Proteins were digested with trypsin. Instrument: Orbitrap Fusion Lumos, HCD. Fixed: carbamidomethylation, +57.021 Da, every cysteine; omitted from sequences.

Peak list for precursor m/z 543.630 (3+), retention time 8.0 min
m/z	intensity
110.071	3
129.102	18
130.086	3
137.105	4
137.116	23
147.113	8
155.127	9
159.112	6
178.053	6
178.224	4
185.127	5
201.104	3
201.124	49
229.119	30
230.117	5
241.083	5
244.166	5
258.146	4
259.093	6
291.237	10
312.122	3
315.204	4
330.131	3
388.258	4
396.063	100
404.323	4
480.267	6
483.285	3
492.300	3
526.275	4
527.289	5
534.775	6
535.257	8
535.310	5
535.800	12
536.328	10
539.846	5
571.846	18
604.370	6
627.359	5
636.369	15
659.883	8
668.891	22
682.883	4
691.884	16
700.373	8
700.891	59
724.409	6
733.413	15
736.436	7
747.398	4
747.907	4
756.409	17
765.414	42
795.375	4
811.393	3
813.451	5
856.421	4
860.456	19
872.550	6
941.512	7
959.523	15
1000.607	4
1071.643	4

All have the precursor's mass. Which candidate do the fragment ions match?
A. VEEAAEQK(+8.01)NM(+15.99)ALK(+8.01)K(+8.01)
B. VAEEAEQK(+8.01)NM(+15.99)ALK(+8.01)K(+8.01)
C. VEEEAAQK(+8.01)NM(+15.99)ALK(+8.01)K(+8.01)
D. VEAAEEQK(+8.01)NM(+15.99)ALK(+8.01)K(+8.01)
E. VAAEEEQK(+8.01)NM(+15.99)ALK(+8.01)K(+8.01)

Candidate C, VEEEAAQK(+8.01)NM(+15.99)ALK(+8.01)K(+8.01). Compare the matched b and y ions: 10 for A, 7 for B, 13 for C, 9 for D and 7 for E.

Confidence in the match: 99%
Peak identities:
- 700.891: y12²⁺
- 201.124: a2
- 765.414: y13²⁺
- 229.119: b2
- 137.116: y1-H2O
- 668.891: y12-CH4SO²⁺
- 571.846: y10²⁺
- 756.409: y13-H2O²⁺
- 691.884: y12-H2O²⁺
- 733.413: y13-CH4SO²⁺
- 636.369: y11²⁺
- 536.328: y9²⁺
- 291.237: y2
- 155.127: y1
- 736.436: y6
- 604.370: y11-CH4SO²⁺
- 872.550: y7
- 259.093: internal EE
- 627.359: y11-H2O²⁺
- 241.083: internal EE-H2O
- 539.846: y10-CH4SO²⁺
- 1000.607: y8
- 1071.643: y9
- 404.323: y3
- 312.122: internal EEA-H2O
- 492.300: y8-NH3²⁺
- 330.131: internal EEA